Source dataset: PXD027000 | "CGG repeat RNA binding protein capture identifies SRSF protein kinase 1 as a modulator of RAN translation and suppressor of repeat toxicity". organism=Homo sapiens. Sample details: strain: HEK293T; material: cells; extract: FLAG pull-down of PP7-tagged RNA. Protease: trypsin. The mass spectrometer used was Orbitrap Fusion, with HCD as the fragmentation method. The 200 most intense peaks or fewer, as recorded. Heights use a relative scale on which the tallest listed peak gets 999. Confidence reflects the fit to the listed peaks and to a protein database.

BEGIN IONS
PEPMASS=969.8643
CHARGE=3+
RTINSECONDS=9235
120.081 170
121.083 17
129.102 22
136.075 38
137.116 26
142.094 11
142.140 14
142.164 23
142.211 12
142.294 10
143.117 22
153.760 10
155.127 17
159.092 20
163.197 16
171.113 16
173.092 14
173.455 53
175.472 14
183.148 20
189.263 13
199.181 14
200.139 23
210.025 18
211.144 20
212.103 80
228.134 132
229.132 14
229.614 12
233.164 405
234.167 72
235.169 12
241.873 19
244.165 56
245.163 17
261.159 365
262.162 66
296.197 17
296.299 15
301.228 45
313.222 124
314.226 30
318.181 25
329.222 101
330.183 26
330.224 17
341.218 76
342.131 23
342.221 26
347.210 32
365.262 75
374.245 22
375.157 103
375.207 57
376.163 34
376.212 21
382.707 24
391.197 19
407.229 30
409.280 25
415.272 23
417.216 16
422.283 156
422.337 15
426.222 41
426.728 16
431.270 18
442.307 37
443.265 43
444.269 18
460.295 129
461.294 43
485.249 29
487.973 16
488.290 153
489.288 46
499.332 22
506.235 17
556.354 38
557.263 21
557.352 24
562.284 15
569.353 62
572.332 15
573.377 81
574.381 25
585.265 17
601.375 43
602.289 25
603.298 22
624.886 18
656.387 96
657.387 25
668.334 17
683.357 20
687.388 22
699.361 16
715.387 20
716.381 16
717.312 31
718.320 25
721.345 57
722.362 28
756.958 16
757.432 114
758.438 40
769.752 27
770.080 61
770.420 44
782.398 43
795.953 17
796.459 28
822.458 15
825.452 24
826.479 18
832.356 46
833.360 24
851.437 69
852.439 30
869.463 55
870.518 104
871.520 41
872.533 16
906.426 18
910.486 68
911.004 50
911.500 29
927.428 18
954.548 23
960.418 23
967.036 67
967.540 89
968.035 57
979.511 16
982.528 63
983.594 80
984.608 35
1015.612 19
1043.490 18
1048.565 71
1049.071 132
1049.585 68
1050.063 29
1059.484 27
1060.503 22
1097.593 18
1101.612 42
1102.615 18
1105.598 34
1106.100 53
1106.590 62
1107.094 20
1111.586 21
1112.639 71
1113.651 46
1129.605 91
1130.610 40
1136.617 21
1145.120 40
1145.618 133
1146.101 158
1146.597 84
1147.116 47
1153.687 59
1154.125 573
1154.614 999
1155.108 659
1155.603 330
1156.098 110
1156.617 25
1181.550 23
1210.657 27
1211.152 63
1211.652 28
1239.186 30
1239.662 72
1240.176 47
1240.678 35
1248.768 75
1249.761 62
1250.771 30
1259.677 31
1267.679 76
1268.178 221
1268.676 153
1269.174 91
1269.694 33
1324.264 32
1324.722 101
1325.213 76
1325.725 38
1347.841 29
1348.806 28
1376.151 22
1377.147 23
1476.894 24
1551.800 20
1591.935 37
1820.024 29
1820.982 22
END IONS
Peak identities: imm. F at 120.081, imm. F 13C at 121.083, imm. Y at 136.075, y1-18 at 137.116, int IG-28 at 143.117, y1 at 155.127, int IG at 171.113, int LP-28 at 183.148, int LN-28 at 200.139, int LP at 211.144, int PN at 212.103, int LN at 228.134, a2 at 233.164, a2 13C at 234.167, a2 13C2 at 235.169, b2 at 261.159, b2 13C at 262.162, int FIG at 318.181, int IGGL at 341.218, int IGGL 13C at 342.221, y3 at 365.262, b3 at 374.245, int NYL at 391.197, y4 at 422.283, b4 at 431.270, a5 at 460.295, a5 13C at 461.294, b5 at 488.290, y5 at 569.353, a6 at 573.377, a6 13C at 574.381, b6 at 601.375, y11^2 at 624.886, y6 at 656.387, y6 13C at 657.387, y7 at 757.432, y7 13C at 758.438, y14^2 at 795.953, y14^2 13C at 796.459, y8 at 870.518, y8 13C at 871.520, y16^2 at 910.486, y17^2 at 967.036, y17^2 13C at 967.540, y17^2 13C2 at 968.035, y9 at 983.594, y18^2 at 1048.565, y18^2 13C at 1049.071, y19^2 at 1105.598, y19^2 13C at 1106.100, y10 at 1112.639, y10 13C at 1113.651, y20-18^2 at 1145.120, y20-17^2 at 1145.618, y20^2 at 1154.125, y21^2 at 1210.657, y21^2 13C at 1211.152, y21^2 13C2 at 1211.652, y22^2 at 1239.186, y11 at 1248.768, y11 13C at 1249.761, y11 13C2 at 1250.771, y23^2 at 1267.679, y23^2 13C at 1268.178, y23^2 13C2 at 1268.676, y23^2 13C3 at 1269.174, y12 at 1347.841
Putative IDs:
  LFIGGLPNYLNDDQVK[Label:13C(6)15N(2)]ELLTSFGPLK[Label:13C(6)15N(2)] (confident)
Chemical formula: C123[13C]12H211N27[15N]4O39; Monoisotopic mass: 2906.5764 Da; Mass error: -1.8 ppm; Backbone bonds with an ion: 21 of 25; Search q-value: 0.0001; Source protein: Splicing factor U2AF 65 kDa subunit (U2AF2, P26368); Residues: 261-286; Measured neutral mass: 2906.571 Da; Stretches of unproven order: L1-F2, N11-D12, D13-Q14, P24-L25